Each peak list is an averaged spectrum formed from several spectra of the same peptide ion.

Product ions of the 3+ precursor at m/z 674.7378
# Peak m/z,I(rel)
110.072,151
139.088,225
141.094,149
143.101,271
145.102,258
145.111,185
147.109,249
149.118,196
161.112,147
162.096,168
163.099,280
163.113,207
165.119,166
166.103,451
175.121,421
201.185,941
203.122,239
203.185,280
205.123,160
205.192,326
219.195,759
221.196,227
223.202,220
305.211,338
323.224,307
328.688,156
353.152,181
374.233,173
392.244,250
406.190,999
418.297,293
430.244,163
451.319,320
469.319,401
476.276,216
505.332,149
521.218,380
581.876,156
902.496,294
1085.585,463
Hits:
* [iTRAQ8plex]-SLK[iTRAQ8plex]PGAILIN[Deamidated]AC[Carbamidomethyl]R | 99%
Formula: C75[13C]14H156N24[15N]2O24S; Calculated monoisotopic mass: 2021.1917 Da; Bonds covered: 7 of 12; Stretches of unproven order: P4-A6, A11-C12
Peak annotations: y1 at 175.121 | intact tag at 305.211 | b1 at 392.244 | y3 at 406.190 | b3(2+) at 469.319 | b2 at 505.332 | y4 at 521.218 | b6(2+) at 581.876 | y10 at 1085.585

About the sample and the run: The sample under study is from Escherichia coli. Method used for fragmentation: HCD.